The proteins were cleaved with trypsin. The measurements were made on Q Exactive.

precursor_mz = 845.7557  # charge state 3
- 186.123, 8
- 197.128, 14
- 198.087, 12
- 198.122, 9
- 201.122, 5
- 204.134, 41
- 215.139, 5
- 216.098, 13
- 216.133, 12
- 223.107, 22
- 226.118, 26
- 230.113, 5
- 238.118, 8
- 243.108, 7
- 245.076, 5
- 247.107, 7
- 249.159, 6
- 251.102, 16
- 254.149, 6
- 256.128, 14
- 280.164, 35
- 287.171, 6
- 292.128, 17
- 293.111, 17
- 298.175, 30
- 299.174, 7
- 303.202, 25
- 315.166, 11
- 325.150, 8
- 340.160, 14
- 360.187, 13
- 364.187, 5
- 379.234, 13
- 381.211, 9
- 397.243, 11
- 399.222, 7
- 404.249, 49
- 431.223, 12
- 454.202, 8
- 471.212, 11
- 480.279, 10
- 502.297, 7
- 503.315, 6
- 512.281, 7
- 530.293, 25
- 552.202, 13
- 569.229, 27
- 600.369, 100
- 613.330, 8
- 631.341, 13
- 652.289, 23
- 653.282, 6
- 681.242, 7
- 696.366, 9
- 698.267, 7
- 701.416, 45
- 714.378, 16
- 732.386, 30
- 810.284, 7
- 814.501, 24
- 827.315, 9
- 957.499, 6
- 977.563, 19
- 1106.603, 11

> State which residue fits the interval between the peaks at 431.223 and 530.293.
A gap of 99.070 fits valine (V), residue mass 99.068.

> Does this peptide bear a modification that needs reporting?
Modifications to report: none.

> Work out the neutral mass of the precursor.
By the relation M = (m/z − 1.00728) × 3, M is 2534.245 Da.

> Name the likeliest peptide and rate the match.
SKGSAVTTPQNNDEEYLTPVTVGK
Estimated confidence: confident, 99%

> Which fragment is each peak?
ion	m/z
y2 +GK	204.134
y3 +V	303.202
y4 +T	404.249
y5 +V	503.315
y6 +P	600.369
y7 +T	701.416
y8 +L	814.501
y9 +Y	977.563
y10 +E	1106.603
b2 +SK	216.133
b4 +GS	360.187
b5 +A	431.223
b6 +V	530.293
b7 +T	631.341
b8 +T	732.386
b10 +PQ	957.499
y2-H2O	186.123
y9-H2O++	480.279
b2-H2O	198.122
b3-NH3	256.128
b6-H2O	512.281
b7-H2O	613.330
b8-H2O	714.378
a6	502.297
int PV	197.128
int GSA-H2O	198.087
int VT	201.122
int LT	215.139
int GSA	216.098
int PQ	226.118
int QN	243.108
int DE	245.076
int TPV-H2O	280.164
int EY	293.111
int TPV	298.175
int GSAV	315.166
int PQN	340.160
int PVTV	397.243
int VTTP	399.222
int PQNN	454.202
int PQNND	569.229
int PQNNDE	698.267

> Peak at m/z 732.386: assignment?
That peak, m/z 732.386, is b8: the first 8 residues (SKGSAVTT), charge 1+.

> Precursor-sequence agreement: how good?
The calculated m/z comes out at 845.7573, for an error of -1.9 ppm.